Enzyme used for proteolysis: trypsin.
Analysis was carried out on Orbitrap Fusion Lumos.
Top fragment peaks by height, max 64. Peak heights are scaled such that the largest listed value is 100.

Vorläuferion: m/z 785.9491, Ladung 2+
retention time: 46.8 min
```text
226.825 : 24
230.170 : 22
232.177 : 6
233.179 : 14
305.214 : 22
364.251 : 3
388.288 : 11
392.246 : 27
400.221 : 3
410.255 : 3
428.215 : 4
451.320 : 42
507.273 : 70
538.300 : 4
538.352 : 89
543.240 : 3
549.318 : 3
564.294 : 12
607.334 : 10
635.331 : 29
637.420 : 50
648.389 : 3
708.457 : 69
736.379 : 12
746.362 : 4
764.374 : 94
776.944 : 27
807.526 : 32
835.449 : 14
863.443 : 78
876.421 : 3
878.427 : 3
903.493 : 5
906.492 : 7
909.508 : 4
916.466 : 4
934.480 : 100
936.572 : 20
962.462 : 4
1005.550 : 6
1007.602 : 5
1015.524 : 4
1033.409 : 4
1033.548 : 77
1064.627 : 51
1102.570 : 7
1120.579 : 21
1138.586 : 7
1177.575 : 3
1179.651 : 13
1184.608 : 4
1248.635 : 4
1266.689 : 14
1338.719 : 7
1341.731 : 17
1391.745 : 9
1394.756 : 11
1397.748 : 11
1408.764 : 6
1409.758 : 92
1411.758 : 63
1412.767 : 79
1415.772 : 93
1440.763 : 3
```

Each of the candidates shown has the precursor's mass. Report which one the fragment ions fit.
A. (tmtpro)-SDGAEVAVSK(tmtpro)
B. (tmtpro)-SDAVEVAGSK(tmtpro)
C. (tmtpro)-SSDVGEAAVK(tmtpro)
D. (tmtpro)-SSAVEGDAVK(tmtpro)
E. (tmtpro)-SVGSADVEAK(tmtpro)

A
Series b and y, matched ions: 18 for A, 8 for B, 4 for C, 5 for D and 4 for E.

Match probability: 99%
Marked peaks:
ion	m/z
y(1)	451.320
y(2)	538.352
y(3)	637.420
y(4)	708.457
y(5)	807.526
y(6)	936.572
y(7)	1007.602
y(8)	1064.627
y(9)	1179.651
b(1)	392.246
b(2)	507.273
b(3)	564.294
b(4)	635.331
b(5)	764.374
b(6)	863.443
b(7)	934.480
b(8)	1033.548
b(9)	1120.579
b(5)-18	746.362
b(7)-18	916.466
b(9)-18	1102.570
a(1)	364.251
a(4)	607.334
a(5)	736.379
a(6)	835.449
a(8)	1005.550
precursor-18(2+)	776.944
intact tag	305.214